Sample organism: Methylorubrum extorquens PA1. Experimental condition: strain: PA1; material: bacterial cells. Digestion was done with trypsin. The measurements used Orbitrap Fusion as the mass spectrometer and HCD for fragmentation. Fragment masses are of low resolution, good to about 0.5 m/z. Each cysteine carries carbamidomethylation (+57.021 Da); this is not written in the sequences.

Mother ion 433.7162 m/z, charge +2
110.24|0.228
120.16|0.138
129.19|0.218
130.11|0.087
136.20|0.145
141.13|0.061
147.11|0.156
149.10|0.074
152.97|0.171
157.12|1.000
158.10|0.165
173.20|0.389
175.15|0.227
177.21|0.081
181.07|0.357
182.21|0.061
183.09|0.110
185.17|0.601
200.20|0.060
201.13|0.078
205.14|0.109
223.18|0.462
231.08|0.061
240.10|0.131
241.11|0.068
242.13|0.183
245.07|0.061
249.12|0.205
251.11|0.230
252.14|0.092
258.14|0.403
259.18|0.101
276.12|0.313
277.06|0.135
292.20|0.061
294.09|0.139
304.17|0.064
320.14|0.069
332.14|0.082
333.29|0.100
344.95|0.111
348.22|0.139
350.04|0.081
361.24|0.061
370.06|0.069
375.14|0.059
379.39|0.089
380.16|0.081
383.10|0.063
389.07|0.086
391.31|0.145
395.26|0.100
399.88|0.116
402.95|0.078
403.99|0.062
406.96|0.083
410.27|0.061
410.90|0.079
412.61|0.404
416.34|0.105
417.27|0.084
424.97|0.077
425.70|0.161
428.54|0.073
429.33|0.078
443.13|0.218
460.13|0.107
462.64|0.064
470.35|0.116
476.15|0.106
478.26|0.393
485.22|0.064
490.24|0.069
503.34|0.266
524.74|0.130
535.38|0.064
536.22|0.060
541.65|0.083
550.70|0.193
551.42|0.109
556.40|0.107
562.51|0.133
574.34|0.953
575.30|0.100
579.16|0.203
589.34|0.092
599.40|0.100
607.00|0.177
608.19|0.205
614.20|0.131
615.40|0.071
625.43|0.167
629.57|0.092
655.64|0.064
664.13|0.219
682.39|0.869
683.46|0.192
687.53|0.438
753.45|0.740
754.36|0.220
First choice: IAGFSDEK
Probability: 99%
Modifications: none; Mass error: -0.3 ppm; Explained intensity: 32%; Bond coverage: 7 of 7; Protein's organism: Methylorubrum extorquens; Measured neutral mass: 865.418 Da
Identified fragments: imm F 120.16 | y1-H2O 129.19 | y1 147.11 | a2 157.12 | b2 185.17 | b3 242.13 | y2 276.12 | a4 361.24 | y3 391.31 | b5 476.15 | y4 478.26 | y5 625.43 | y6 682.39 | y6 isotope 683.46 | y7 753.45 | y7 isotope 754.36